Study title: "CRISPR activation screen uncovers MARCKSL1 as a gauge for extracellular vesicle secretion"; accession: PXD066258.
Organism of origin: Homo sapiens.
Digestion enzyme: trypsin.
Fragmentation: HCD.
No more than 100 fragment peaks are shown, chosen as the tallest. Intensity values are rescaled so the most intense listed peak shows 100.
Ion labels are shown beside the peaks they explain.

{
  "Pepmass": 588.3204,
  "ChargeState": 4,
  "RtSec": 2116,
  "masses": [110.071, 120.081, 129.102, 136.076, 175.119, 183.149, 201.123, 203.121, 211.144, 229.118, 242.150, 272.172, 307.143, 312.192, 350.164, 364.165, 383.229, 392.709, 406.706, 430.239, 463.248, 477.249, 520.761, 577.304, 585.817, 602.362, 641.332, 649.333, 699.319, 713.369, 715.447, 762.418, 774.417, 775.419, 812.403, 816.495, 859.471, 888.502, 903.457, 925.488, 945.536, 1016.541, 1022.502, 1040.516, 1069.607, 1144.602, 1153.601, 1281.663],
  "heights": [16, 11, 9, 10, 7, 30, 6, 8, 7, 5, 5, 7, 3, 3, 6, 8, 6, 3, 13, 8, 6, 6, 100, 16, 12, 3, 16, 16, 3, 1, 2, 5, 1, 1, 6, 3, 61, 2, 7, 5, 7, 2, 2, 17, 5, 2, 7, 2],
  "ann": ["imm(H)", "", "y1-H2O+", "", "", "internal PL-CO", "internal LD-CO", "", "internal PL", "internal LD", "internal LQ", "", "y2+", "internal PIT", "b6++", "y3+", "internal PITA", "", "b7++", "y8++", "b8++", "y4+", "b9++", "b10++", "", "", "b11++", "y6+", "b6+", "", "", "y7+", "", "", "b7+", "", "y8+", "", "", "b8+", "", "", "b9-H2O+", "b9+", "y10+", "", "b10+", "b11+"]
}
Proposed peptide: HPPHTELLDLQPLPITALGC(+57.02)K (secure)
PTMs: carbamidomethylation on C20 | Elemental formula: C106H172N28O30S | Precursor mass error: +0.4 ppm | Bond coverage: 12 of 20 | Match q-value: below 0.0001 | Protein match: Activating signal cointegrator 1 complex subunit 3 (ASCC3, Q8N3C0) | Precursor neutral mass: 2349.252 Da